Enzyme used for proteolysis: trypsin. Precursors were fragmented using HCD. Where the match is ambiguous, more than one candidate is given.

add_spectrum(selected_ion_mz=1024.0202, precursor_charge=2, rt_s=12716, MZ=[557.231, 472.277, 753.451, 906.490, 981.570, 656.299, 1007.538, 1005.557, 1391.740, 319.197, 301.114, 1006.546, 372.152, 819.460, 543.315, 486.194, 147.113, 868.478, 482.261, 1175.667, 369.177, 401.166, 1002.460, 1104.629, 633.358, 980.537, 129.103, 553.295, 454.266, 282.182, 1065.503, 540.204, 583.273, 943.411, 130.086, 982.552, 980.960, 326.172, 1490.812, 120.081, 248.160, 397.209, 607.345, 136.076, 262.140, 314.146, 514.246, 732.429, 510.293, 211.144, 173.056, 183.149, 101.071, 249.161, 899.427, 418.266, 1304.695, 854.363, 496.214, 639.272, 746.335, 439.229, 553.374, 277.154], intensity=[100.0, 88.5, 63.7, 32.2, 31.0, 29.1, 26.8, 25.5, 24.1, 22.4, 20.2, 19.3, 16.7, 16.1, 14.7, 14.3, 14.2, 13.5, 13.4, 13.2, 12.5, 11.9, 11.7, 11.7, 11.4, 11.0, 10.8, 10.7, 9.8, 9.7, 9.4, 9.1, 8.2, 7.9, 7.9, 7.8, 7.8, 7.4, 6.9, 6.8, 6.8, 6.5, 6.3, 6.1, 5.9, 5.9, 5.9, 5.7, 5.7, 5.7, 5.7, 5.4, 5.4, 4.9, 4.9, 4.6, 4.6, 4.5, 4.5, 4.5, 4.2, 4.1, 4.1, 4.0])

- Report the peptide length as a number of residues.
  A total of 20 residues.

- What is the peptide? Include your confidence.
  [Carbamyl]-EQANAVSEAVVSSVNTVATK (99%)

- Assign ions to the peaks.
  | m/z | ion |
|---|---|
| 557.231 | b5 |
| 906.490 | y9 |
| 656.299 | b6 |
| 1005.557 | y10 |
| 1391.740 | y14 |
| 319.197 | y3 |
| 301.114 | b2 |
| 372.152 | b3 |
| 819.460 | y8 |
| 486.194 | b4 |
| 147.113 | y1 |
| 1175.667 | y12 |
| 1104.629 | y11 |
| 633.358 | y6 |
| 129.103 | y1-H2O |
| 540.204 | b5-NH3 |
| 943.411 | b9 |
| 130.086 | y1-NH3 |
| 1490.812 | y15 |
| 248.160 | y2 |
| 314.146 | int QAN |
| 732.429 | y7 |
| 173.056 | b1 |
| 101.071 | immonium Q |
| 418.266 | y4 |
| 1304.695 | y13 |
| 854.363 | b8-H2O |
| 639.272 | b6-NH3 |